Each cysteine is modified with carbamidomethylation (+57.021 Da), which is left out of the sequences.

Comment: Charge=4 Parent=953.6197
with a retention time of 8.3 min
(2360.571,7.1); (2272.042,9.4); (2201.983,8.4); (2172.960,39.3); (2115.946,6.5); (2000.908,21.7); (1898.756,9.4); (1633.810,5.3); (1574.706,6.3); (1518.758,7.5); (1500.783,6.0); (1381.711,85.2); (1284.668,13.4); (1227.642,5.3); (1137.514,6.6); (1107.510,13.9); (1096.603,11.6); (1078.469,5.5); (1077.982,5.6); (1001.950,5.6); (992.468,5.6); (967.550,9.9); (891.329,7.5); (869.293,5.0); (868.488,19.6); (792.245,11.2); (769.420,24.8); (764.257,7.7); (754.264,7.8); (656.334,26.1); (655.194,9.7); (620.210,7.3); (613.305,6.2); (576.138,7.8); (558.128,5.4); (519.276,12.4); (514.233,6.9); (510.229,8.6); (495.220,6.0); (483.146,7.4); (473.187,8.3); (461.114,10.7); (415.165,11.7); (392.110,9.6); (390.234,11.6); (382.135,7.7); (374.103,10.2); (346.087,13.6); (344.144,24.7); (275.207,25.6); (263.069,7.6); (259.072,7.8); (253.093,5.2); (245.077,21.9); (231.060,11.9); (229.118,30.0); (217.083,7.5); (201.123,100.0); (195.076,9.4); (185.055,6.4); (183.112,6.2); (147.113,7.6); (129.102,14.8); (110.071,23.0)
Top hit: DLDEM(ox)DDDDDDDDVGDHDDDHPGMEVVLHEDKK
How sure: high
Molecular formula: C151H223N41O71S2
Monoisotopic mass: 3810.4541 Da
Explained intensity: 81%
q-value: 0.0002
Fragment matches:
110.07	imm. H
129.10	y(1)-H2O
147.11	y(1)
201.12	a(2)
217.08	int. DE-CO
229.12	b(2)
231.06	int. DD
245.08	int. DE
253.09	int. DH
263.07	int. M(ox)D
275.21	y(2)
344.14	b(3)
346.09	int. DDD
374.10	int. DEM(ox)-H2O
382.14	int. HED
390.23	y(3)
392.11	int. DEM(ox)
415.17	int. PGME
461.11	int. DDDD
473.19	b(4)
483.15	int. DHDD
495.22	int. LHED
510.23	int. HEDK
514.23	int. PGMEV
519.28	y(4)
613.31	int. PGMEVV
656.33	y(5)
769.42	y(6)
868.49	y(7)
967.55	y(8)
1077.98	y(19)-H2O(2+)
1078.47	y(19)-NH3(2+)
1096.60	y(9)
1227.64	y(10)
1284.67	y(11)
1381.71	y(12)
1518.76	y(13)
1633.81	y(14)
2000.91	y(17)
2115.95	y(18)
2172.96	y(19)
2272.04	y(20)

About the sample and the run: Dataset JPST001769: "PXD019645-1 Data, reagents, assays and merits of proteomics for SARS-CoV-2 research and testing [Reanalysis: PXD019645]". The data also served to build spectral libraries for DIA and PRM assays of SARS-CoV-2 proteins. The digestion used trypsin. The mass spectrometer was Orbitrap Fusion Lumos.